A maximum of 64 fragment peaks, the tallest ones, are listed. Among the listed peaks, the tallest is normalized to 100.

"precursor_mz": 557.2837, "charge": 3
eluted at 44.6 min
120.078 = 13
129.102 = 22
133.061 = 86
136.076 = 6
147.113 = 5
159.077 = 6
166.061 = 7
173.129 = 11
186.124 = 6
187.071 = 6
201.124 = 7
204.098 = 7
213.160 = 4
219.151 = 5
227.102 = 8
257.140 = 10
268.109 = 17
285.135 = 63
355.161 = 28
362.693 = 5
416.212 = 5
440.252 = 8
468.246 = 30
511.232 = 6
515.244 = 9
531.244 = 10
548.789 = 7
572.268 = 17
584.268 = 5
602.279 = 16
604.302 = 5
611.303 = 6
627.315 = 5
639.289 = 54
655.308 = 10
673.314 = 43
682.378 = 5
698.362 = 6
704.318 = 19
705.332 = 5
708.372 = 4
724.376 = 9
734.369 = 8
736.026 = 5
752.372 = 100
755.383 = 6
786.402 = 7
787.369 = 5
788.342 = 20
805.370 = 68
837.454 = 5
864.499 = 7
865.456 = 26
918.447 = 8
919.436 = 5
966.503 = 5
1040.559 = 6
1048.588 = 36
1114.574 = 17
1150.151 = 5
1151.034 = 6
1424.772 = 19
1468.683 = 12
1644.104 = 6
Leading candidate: FHPEQLITGKEDAAN
Chance of being right: 99%
Chemical formula: C73H112N20O25
Monoisotopic mass: 1668.8107 Da
Error: +11.1 ppm
Bonds covered: 8 of 14
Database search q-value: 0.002
Measured neutral mass: 1668.829 Da
Order taken from the database: F1-H2, P3-E4, G9-A13
Peak identities:
120.078 = 13 [unknown]
129.102 = 22 [unknown]
133.061 = 86 [y1]
136.076 = 6 [unknown]
147.113 = 5 [unknown]
159.077 = 6 [int(TG)]
166.061 = 7 [unknown]
173.129 = 11 [unknown]
186.124 = 6 [int(GK)]
187.071 = 6 [y2-NH3]
201.124 = 7 [unknown]
204.098 = 7 [y2]
213.160 = 4 [unknown]
219.151 = 5 [unknown]
227.102 = 8 [int(PE)]
257.140 = 10 [a2]
268.109 = 17 [unknown]
285.135 = 63 [b2]
355.161 = 28 [int(PEQ)]
362.693 = 5 [unknown]
416.212 = 5 [int(TGKE)]
440.252 = 8 [unknown]
468.246 = 30 [int(PEQL)]
511.232 = 6 [b4]
515.244 = 9 [unknown]
531.244 = 10 [unknown]
548.789 = 7 [unknown]
572.268 = 17 [unknown]
584.268 = 5 [unknown]
602.279 = 16 [unknown]
604.302 = 5 [unknown]
611.303 = 6 [unknown]
627.315 = 5 [unknown]
639.289 = 54 [b5]
655.308 = 10 [unknown]
673.314 = 43 [unknown]
682.378 = 5 [int(PEQLIT)]
698.362 = 6 [unknown]
704.318 = 19 [y7]
705.332 = 5 [unknown]
708.372 = 4 [unknown]
724.376 = 9 [a6]
734.369 = 8 [b6-H2O]
736.026 = 5 [unknown]
752.372 = 100 [b6]
755.383 = 6 [unknown]
786.402 = 7 [unknown]
787.369 = 5 [unknown]
788.342 = 20 [y8-NH3]
805.370 = 68 [y8]
837.454 = 5 [unknown]
864.499 = 7 [unknown]
865.456 = 26 [b7]
918.447 = 8 [y9]
919.436 = 5 [unknown]
966.503 = 5 [b8]
1040.559 = 6 [unknown]
1048.588 = 36 [unknown]
1114.574 = 17 [unknown]
1150.151 = 5 [unknown]
1151.034 = 6 [unknown]
1424.772 = 19 [unknown]
1468.683 = 12 [unknown]
1644.104 = 6 [unknown]

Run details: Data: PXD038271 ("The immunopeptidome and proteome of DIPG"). Sample from Homo sapiens. Immunopeptidomics of patient-derived diffuse intrinsic pontine glioma (DIPG) cell lines to find HLA class I-presented peptide targets for immunotherapy. Four HLA-A*02:01-positive cell lines were lysed and HLA complexes captured sequentially, first with the anti-HLA-A2 antibody BB7.2, then with the pan class I antibody W6/32, giving one run per antibody per line. Sample details: strain: SU-DIPG35; material: cultured cells; health: diffuse intrinsic pontine glioma; medium: tumor stem medium; extract: HLA-A2 peptide pull-down (BB7.2); method: Q Exactive Plus, nanoLC-MS/MS DDA. Prep note: protease digestion skipped.